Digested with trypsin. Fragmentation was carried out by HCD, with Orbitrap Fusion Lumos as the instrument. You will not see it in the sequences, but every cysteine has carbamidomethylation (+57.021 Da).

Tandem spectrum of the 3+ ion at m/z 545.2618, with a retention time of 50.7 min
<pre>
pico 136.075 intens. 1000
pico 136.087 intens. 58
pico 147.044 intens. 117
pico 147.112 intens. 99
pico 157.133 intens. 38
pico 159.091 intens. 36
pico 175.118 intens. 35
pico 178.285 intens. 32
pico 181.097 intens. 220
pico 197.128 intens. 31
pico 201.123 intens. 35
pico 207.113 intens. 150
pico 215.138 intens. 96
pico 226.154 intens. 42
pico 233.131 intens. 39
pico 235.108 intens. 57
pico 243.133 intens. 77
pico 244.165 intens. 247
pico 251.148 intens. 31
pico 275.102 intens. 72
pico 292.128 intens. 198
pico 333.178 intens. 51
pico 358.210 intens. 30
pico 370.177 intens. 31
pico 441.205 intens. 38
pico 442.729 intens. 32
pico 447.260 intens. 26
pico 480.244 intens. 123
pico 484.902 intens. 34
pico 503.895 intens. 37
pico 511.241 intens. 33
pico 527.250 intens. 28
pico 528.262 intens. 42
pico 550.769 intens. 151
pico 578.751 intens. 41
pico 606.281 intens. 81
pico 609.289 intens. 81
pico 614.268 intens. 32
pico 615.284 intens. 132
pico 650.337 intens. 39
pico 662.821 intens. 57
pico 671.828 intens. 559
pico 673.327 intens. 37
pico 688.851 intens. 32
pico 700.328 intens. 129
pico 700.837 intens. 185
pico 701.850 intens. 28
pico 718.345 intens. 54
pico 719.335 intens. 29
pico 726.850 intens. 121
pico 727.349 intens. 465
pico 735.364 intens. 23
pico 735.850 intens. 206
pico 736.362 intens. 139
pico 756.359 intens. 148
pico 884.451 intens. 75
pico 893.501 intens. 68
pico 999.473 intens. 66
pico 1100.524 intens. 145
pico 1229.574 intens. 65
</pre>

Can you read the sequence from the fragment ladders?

Converting the precursor at m/z 545.2618 (3+) to neutral mass gives 1632.764 Da.

Starting from water plus a proton (19.018), the y series reads from the C-terminus:
y1 147.112: +128.094 = K
y(n) 333.178: +186.066 = a gap, perhaps W, or A + D, or E + G
y(n) 480.244: +147.066 = F
y(n) 609.289: +129.045 = E
y(n) 756.359: +147.070 = F
y(n) 884.451: +128.092 = K
y(n) 999.473: +115.022 = D
y(n) 1100.524: +101.051 = T
y(n) 1229.574: +129.050 = E
Going from the last y ion to the whole peptide (MH+): 404.20 = a gap (residues unknown)

What the steps support is <404.20>ETDKFEF<186.066>K; they leave the rest open.

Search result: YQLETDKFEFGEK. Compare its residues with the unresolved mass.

YQL accounts for the 404.20 gap (calc. 404.206).
GE accounts for the 186.066 gap (calc. 186.064).
Total: 1632.767 Da calculated, 1632.764 Da from the precursor.

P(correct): 99%
Ion assignments: 136.075 is immonium Y, 147.112 is y1, 215.138 is int LE-CO, 243.133 is int LE, 275.102 is b2-NH3, 292.128 is b2, 333.178 is y3, 442.729 is y7²⁺, 480.244 is y4, 550.769 is y9²⁺, 606.281 is y10-H2O²⁺, 609.289 is y5, 615.284 is y10²⁺, 662.821 is y11-H2O²⁺, 671.828 is y11²⁺, 726.850 is y12-H2O²⁺, 727.349 is y12-NH3²⁺, 735.850 is y12²⁺, 756.359 is y6, 884.451 is y7, 999.473 is y8, 1100.524 is y9, 1229.574 is y10